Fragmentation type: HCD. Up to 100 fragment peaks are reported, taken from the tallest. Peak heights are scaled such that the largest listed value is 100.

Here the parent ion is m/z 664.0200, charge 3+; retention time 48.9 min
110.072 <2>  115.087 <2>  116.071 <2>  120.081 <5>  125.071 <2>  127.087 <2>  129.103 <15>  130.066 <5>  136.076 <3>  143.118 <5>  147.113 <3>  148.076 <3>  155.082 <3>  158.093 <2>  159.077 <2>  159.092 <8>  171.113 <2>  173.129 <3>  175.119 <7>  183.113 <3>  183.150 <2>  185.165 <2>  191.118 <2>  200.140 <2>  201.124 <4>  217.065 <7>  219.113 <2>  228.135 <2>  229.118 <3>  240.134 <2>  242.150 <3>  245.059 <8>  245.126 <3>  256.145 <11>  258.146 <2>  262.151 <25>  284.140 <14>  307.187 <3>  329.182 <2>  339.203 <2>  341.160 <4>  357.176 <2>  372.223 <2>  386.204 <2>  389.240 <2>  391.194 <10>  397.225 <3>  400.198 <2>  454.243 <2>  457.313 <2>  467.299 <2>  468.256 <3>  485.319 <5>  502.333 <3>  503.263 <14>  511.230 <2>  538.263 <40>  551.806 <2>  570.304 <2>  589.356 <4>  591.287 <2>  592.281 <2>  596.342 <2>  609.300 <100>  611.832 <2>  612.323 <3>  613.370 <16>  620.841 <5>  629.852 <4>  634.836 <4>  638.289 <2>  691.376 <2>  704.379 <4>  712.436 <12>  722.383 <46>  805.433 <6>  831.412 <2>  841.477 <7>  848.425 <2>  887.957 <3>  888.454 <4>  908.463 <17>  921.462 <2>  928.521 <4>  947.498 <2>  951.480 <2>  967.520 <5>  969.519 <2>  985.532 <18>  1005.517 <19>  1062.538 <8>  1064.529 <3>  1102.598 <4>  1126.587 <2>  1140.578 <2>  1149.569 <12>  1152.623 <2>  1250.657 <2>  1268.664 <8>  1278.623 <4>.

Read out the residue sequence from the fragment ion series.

Precursor neutral mass is 1989.038 Da (m/z 664.0200, charge state 3+).

The y series is read from the C-terminus and starts from water plus a proton (19.018):
y1 175.119: +156.101 = R
y2 262.151: +87.032 = S
y3 391.194: +129.043 = E
y4 538.263: +147.069 = F
y5 609.300: +71.037 = A
y6 722.383: +113.083 = L/I
y7 908.463: +186.080 = W
y8 1005.517: +97.054 = P
y9 1062.538: +57.021 = G
y10 1149.569: +87.031 = S
y11 1278.623: +129.054 = E
Last y -> MH+ (whole peptide): 711.42 = a stretch that the mass alone does not identify

We read the b series from the N-terminus, starting from a proton (1.007):
b? 372.223: +371.216 = a stretch that the mass alone does not identify
b? 613.370: +241.147 = a gap that may be L/I + Q (this step gives no order)
b? 712.436: +99.066 = V
b? 841.477: +129.041 = E
b? 985.532: +144.055 = a gap that may be G + S (this step gives no order)
b? 1268.664: +283.132 = a gap that may be P + W (this step gives no order)

Putting the steps together: (371.216 Da)(241.147 Da)VESGPWLAFESR. This is not a full sequence. Mass does not tell L from I, so L stands for either.

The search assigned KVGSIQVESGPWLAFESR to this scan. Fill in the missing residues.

371.216 = KVGS (calculated 371.217)
241.147 = IQ (calculated 241.143)
Whole peptide: calculated 1989.032 Da, measured 1989.038.

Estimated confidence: 99%
Ion assignments: 120.081 [immonium F], 127.087 [internal GP-CO], 155.082 [internal GP], 158.093 [y1-NH3], 159.092 [immonium W], 173.129 [internal SI-CO], 175.119 [y1], 183.113 [internal SI-H2O], 191.118 [internal AF-CO], 200.140 [internal QV-CO], 201.124 [internal SI], 219.113 [internal AF], 228.135 [internal QV], 229.118 [internal VE], 240.134 [internal GSI-H2O], 242.150 [internal IQ], 245.126 [y2-NH3], 256.145 [internal PW-CO], 258.146 [internal GSI], 262.151 [y2], 284.140 [internal PW], 307.187 [b6++], 329.182 [internal SIQ], 341.160 [internal GPW], 357.176 [internal QVE], 372.223 [b4], 386.204 [internal GSIQ], 391.194 [y3], 397.225 [internal PWL], 454.243 [internal GPWL], 467.299 [b5-H2O], 503.263 [y8++], 538.263 [y4], 591.287 [y5-H2O], 596.342 [b6-NH3], 609.300 [y5], 613.370 [b6], 634.836 [b12++], 691.376 [b13++], 704.379 [y6-H2O], 712.436 [b7], 722.383 [y6], 841.477 [b8], 908.463 [y7], 967.520 [b10-H2O], 985.532 [b10], 1005.517 [y8], 1062.538 [y9], 1149.569 [y10], 1250.657 [b12-H2O], 1268.664 [b12], 1278.623 [y11]